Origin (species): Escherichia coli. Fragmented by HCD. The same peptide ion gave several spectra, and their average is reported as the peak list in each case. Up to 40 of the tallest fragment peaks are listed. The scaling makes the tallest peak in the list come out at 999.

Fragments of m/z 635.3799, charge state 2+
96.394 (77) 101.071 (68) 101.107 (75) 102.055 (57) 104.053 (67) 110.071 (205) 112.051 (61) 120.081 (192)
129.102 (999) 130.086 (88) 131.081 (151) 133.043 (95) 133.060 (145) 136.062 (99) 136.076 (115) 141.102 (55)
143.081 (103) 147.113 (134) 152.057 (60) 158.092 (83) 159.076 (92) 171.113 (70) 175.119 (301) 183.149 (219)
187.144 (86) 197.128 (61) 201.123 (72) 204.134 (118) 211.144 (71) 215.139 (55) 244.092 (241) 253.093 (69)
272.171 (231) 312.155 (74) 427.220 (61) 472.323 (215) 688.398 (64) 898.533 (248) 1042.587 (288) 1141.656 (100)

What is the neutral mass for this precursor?
1268.745 Da, where the mass equals 2 times (m/z − 1.00728).

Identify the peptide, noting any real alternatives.
KVGSPITDLALR
Confidence: 99%
Could also be: none in contention

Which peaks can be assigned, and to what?
175.119 -> y1, 1042.587 -> y10, 898.533 -> y8, 472.323 -> y4, 1141.656 -> y11, 158.092 -> y1-NH3, 101.107 -> a1, 211.144 -> b2-NH3, 688.398 -> y6, 427.220 -> internal PITD

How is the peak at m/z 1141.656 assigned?
m/z 1141.656, ion y11, the last 11 residues (VGSPITDLALR), charge 1+.

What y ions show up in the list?
y1, y4, y6, y8, y10 and y11.